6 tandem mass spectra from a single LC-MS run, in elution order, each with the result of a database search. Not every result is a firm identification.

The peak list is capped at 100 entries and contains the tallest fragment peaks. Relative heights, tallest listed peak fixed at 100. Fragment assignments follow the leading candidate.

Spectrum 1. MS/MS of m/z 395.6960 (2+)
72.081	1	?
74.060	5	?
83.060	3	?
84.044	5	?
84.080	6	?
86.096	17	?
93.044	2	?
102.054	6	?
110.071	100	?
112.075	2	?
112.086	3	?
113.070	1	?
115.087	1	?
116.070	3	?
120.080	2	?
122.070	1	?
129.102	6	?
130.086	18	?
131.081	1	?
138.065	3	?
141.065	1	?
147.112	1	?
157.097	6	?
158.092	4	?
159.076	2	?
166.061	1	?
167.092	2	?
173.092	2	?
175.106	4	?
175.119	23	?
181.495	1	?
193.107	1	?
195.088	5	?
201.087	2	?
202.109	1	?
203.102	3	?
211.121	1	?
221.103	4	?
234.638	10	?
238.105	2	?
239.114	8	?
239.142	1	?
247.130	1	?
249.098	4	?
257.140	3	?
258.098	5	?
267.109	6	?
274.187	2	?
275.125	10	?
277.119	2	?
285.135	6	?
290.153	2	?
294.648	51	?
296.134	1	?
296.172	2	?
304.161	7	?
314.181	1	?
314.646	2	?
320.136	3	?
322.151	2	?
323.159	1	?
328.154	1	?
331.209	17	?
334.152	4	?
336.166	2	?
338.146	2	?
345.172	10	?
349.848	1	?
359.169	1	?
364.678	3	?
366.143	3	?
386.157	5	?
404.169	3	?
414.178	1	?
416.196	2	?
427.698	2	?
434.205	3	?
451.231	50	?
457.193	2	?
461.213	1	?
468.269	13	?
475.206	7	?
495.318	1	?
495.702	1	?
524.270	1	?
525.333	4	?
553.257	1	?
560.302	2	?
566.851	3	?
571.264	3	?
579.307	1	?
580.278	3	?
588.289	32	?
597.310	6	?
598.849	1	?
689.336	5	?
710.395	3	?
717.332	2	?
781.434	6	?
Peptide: none found

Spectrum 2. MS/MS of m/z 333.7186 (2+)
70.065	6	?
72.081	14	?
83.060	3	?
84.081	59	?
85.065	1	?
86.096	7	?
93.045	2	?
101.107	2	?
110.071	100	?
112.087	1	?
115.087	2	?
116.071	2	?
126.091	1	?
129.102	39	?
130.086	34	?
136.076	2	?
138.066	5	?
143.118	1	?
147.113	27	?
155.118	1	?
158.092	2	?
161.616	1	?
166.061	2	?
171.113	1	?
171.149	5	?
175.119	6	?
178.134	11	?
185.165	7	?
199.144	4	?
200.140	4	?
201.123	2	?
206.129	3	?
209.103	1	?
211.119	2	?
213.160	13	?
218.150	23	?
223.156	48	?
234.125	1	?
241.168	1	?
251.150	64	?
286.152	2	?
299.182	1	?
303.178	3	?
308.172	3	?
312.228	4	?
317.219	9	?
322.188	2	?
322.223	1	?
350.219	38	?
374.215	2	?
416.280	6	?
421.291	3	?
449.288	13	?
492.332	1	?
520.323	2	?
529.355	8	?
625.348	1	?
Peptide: unassigned

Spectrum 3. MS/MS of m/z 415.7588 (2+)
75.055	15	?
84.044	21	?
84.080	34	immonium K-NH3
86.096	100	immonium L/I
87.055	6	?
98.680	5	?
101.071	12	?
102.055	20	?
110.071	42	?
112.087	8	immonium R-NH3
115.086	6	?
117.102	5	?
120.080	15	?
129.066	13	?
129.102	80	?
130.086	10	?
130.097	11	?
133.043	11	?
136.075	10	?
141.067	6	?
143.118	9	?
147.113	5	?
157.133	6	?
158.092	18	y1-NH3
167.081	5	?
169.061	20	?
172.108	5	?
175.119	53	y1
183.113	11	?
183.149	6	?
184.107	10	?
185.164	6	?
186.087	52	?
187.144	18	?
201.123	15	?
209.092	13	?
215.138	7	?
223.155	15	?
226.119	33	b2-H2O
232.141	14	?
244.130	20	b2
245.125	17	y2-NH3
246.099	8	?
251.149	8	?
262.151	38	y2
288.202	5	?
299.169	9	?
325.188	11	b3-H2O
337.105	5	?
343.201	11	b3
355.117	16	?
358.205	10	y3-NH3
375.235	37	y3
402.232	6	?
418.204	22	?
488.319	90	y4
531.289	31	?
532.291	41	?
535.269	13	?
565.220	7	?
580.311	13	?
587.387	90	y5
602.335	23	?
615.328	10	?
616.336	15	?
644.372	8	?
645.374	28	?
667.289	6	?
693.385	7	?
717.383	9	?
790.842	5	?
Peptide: DKVLLSR [80%]

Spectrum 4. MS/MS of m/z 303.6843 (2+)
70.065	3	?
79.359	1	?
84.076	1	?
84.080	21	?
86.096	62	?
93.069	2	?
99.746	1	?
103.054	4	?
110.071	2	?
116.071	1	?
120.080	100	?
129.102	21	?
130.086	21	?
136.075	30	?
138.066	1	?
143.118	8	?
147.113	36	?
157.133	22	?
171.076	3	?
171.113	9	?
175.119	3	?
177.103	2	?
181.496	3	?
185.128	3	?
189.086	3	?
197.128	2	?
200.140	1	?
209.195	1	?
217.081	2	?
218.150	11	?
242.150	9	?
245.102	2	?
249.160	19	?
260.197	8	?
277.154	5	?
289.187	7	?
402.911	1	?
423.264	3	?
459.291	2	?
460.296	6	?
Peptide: none found

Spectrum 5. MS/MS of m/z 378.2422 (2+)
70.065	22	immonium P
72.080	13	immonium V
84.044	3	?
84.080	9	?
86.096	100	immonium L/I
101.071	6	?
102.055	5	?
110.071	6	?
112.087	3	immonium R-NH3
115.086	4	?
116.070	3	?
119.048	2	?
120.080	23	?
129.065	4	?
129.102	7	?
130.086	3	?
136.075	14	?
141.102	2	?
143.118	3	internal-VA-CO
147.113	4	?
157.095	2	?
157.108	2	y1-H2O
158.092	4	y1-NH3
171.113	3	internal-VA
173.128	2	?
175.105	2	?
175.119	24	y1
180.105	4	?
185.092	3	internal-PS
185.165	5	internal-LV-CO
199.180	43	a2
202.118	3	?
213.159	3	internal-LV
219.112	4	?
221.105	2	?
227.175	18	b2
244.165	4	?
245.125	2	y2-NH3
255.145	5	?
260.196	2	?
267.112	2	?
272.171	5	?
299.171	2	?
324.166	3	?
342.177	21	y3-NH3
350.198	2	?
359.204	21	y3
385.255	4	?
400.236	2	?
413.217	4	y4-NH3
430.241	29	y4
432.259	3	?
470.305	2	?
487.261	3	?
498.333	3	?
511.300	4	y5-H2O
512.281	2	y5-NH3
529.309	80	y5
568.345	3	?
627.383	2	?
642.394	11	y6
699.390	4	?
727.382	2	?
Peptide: LLVAPSR [90%]

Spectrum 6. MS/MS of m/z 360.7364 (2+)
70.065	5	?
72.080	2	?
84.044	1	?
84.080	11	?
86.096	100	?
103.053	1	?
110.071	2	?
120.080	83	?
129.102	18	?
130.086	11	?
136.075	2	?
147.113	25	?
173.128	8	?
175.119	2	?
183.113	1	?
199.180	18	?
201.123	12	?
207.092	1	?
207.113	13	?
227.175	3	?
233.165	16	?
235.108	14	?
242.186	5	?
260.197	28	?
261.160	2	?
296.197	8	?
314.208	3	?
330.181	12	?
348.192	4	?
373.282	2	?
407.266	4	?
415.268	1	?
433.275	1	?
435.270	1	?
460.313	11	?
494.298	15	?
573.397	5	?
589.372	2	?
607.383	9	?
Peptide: no reliable match

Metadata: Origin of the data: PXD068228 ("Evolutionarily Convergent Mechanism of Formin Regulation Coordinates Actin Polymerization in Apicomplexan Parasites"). Sample from Toxoplasma gondii ME49. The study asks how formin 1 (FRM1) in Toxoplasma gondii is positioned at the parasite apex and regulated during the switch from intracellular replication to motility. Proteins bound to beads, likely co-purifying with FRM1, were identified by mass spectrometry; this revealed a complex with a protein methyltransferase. Sample conditions: strain: ME49; extract: in-gel tryptic digest. The proteins were cleaved with trypsin. The spectra were recorded on Orbitrap Eclipse.